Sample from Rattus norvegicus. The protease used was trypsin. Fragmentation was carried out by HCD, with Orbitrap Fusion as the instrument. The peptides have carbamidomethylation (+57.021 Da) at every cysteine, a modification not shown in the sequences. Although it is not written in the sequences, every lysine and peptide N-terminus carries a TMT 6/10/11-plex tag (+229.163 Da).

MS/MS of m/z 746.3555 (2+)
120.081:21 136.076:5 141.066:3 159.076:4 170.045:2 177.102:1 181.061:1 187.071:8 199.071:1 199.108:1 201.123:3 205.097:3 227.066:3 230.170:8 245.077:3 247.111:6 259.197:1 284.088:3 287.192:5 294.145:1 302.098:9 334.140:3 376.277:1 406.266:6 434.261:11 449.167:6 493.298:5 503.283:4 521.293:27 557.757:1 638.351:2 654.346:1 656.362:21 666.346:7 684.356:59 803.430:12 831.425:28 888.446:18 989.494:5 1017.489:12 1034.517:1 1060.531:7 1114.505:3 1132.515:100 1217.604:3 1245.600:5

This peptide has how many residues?
Its length is 11 residues.

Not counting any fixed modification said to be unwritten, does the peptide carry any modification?
No.

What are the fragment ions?
1132.515: b8, 684.356: b4, 831.425: b5, 521.293: b3, 656.362: a4, 120.081: immonium F, 888.446: b6, 803.430: a5, 1017.489: b7, 434.261: b2, 302.098: internal GED, 230.170: whole tag, 187.071: internal GE, 666.346: b4-H2O, 247.111: y2, 449.167: internal FGED, 406.266: a2, 287.192: b1, 989.494: a7, 136.076: immonium Y, 493.298: a3, 1245.600: b9, 503.283: b3-H2O, 159.076: internal GE-CO, 227.066: internal ED-H2O, 1217.604: a9, 1114.505: b8-H2O, 284.088: internal GED-H2O, 334.140: internal FGE, 245.077: internal ED, 205.097: internal FG, 177.102: internal FG-CO, 259.197: a1

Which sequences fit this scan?
GFSYFGEDLMP
Match confidence: very high